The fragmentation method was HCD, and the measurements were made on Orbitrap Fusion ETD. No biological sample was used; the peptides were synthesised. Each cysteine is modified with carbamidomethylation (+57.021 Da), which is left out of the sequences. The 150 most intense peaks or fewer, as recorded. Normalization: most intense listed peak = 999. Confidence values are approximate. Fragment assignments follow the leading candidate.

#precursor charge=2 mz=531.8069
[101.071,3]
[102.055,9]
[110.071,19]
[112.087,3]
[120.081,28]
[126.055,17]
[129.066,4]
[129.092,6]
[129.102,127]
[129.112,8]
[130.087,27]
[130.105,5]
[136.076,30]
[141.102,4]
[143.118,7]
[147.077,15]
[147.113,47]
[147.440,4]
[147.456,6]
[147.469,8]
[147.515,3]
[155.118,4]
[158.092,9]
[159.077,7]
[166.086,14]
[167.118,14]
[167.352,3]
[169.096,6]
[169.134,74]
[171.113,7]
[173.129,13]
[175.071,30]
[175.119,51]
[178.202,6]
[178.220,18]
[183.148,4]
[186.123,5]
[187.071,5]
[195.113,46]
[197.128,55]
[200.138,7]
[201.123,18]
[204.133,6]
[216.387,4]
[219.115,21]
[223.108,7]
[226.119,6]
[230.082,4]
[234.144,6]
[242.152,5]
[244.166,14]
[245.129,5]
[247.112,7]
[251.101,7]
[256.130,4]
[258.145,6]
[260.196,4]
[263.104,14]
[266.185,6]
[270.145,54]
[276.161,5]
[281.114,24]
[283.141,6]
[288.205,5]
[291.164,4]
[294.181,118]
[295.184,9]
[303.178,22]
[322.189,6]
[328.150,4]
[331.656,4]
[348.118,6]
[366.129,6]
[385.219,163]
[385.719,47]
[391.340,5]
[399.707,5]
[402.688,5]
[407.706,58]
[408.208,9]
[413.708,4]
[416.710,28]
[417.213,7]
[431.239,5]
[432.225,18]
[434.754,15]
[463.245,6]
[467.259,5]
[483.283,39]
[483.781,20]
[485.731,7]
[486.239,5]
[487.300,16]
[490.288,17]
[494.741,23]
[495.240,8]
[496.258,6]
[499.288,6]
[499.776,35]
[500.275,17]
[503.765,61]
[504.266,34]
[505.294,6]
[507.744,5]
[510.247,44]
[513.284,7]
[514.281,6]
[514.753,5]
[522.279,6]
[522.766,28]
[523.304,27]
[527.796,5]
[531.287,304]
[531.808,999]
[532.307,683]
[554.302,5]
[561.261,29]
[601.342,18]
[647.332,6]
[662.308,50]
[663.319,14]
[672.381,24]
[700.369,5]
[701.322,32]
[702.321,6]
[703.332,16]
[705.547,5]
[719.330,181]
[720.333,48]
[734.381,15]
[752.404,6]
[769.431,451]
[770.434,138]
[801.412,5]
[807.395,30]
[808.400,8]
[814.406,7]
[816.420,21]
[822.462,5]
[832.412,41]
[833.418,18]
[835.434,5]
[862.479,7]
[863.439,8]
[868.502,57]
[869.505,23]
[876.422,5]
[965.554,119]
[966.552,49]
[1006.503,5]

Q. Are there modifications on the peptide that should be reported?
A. The answer is no.

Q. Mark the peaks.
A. 101.071 internal-GA-CO, 112.087 imm. R-NH3, 129.066 internal-GA, 129.112 imm. R, 141.102 internal-PA-CO, 143.118 internal-LG-CO, 158.092 y1-NH3, 167.118 a2, 169.096 internal-PA, 169.134 internal-PV-CO, 171.113 internal-LG, 175.119 y1, 195.113 b2, 197.128 internal-PV, 242.152 internal-ALG, 266.185 a3, 283.141 internal-PAN, 294.181 b3, 295.184 b3 iso1, 303.178 y3, 385.219 y8^2, 385.719 y8^2 iso1, 434.754 y9^2, 467.259 internal-PANAL, 483.283 y10^2, 483.781 y10^2 iso1, 487.300 y5, 531.808 prec^2, 532.307 prec^2 iso1, 601.342 y6, 672.381 y7, 752.404 y8-NH3, 769.431 y8, 770.434 y8 iso1, 868.502 y9, 869.505 y9 iso1, 965.554 y10, 966.552 y10 iso1

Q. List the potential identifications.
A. PPVPANALGAR - high

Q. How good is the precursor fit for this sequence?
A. m/z calculated: 531.8064. Resulting error: +1.0 ppm.

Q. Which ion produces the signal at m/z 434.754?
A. The ion y9^2 gives the peak at m/z 434.754; it corresponds to the last 9 residues (VPANALGAR), charge 2+.